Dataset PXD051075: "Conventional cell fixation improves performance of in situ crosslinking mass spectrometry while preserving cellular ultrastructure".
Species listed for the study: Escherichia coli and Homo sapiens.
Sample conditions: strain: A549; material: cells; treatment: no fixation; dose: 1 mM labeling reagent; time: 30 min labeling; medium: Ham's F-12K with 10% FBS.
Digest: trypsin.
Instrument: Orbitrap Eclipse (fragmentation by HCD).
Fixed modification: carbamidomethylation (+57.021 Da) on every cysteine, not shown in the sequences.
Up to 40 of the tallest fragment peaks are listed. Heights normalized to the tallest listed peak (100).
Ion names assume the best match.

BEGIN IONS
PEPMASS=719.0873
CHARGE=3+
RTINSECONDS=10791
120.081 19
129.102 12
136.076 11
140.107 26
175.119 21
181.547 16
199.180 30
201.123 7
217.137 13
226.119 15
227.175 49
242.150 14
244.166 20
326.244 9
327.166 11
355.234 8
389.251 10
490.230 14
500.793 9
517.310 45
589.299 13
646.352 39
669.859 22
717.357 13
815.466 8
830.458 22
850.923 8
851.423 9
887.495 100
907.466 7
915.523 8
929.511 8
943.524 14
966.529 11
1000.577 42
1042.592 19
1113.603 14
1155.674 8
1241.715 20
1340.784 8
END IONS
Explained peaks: 136.076: imm Y; 175.119: y1; 199.180: a2; 227.175: b2; 242.150: int. GK(+56.03); 326.244: b3; 327.166: int. PTQ; 355.234: int. IGK(+56.03); 389.251: y3; 490.230: int. PTQY; 500.793: y9^2; 517.310: y5; 589.299: int. PTQYV; 646.352: y6; 815.466: b7; 887.495: y8; 1000.577: y9; 1042.592: b10; 1155.674: b11; 1241.715: y12; 1340.784: y13
Suggested sequence: LLVPTQYVGAIIGK(+56.03)EGATIR
Confidence: 0.90
Modified residues: propionylation on K14; Theoretical neutral mass: 2154.2412 Da; Error: -0.5 ppm; Bond coverage: 11 of 19; Organism: Homo sapiens; Stretches of unproven order: P4-Y7, G9-A10, G13-K14, G16-A17, T18-I19